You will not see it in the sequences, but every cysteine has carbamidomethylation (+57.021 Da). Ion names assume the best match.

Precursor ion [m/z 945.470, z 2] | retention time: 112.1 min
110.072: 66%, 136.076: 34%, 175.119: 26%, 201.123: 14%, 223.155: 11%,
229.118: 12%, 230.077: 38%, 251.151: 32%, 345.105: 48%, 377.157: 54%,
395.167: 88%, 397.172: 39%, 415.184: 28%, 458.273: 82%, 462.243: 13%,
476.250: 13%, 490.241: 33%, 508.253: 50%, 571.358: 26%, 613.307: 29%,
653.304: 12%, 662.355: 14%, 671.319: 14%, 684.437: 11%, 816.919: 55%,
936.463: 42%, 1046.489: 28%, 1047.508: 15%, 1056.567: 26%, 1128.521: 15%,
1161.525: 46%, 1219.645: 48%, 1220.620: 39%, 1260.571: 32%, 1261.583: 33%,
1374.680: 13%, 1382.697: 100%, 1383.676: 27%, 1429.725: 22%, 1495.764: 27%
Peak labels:
- 110.072: imm(H)
- 136.076: imm(Y)
- 175.119: y1
- 223.155: int(HL-CO)
- 251.151: int(HL)
- 377.157: b3-H2O
- 395.167: b3
- 458.273: y4
- 490.241: b4-H2O
- 508.253: b4
- 571.358: y5
- 653.304: b5-H2O
- 671.319: b5
- 684.437: y6
- 816.919: y13(2+)
- 936.463: p-H2O(2+)
- 1056.567: y9
- 1219.645: y10
- 1382.697: y11
- 1495.764: y12
Proposed peptide: EQHLYYQDQ[Deamidated]LLPVSR (possible, 55%); EQHLYYQ[Deamidated]DQLLPVSR (possible, 40%)
The peaks do not settle the modification site.

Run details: This one is from Homo sapiens. Conditions of this sample: material: prostate tissue, formalin-fixed paraffin-embedded; method: Super-SILAC spike-in standard, SAX fractionation, Q Exactive; extract: whole cell protein extract, FASP digest. Digestion enzyme: trypsin. For these spectra the fragmentation method was HCD.